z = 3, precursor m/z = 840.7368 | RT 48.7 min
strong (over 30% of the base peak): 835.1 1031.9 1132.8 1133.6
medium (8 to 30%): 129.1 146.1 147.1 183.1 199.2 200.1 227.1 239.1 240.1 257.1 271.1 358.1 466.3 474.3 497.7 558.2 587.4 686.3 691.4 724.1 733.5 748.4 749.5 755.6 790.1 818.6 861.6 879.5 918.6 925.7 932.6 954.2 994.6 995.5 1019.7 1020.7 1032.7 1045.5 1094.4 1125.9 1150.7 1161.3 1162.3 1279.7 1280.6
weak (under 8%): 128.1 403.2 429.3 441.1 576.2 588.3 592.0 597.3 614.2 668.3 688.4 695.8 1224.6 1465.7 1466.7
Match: QQPEMAEAGLGEEGVDYELAQKK, probability 99%
Mods: none | Molecular formula: C107H170N28O40S | Theoretical neutral mass: 2519.1850 Da | Mass error: +1.4 ppm | Explained intensity: 48% | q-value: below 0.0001 | From protein: Protein Shroom4 (Shroom4, Q1W617) | Organism: Mus musculus | Order not fixed by the main ion series: P3-E4, E7-A8, G11-E12, G14-V15, Y17-E18, Q21-K23
Matched peaks: 129.1 -> y1-H2O or b2++, 239.1 -> b2-H2O, 240.1 -> b2-NH3, 257.1 -> b2, 403.2 -> y3, 466.3 -> b4-NH3, 474.3 -> y4, 576.2 -> y10++, 587.4 -> y5, 597.3 -> b5-NH3, 614.2 -> b5, 668.3 -> b6-NH3, 686.3 -> b13++, 695.8 -> y12-H2O++, 733.5 -> y13++, 790.1 -> y14++, 818.6 -> y15++, 835.1 -> p-H2O+++, 879.5 -> y7, 918.6 -> y17++, 954.2 -> y18++, 994.6 -> y8, 995.5 -> y8 13C, 1019.7 -> y19++, 1132.8 -> y21++, 1150.7 -> y10, 1224.6 -> b12-NH3, 1279.7 -> y11, 1280.6 -> y11 13C, 1465.7 -> y13, 1466.7 -> y13 13C

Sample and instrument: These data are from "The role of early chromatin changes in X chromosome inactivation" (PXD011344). The sample comes from Mus musculus. Sample conditions: strain: TX1072 female embryonic stem cell line or derived clone; material: embryonic stem cell nuclear extract; extract: anti-FLAG immunoprecipitation, on-bead digest. Enzyme used for proteolysis: trypsin. Spectra were acquired by HCD fragmentation; the instrument was Orbitrap Fusion. Fragment tolerance: 0.5 m/z.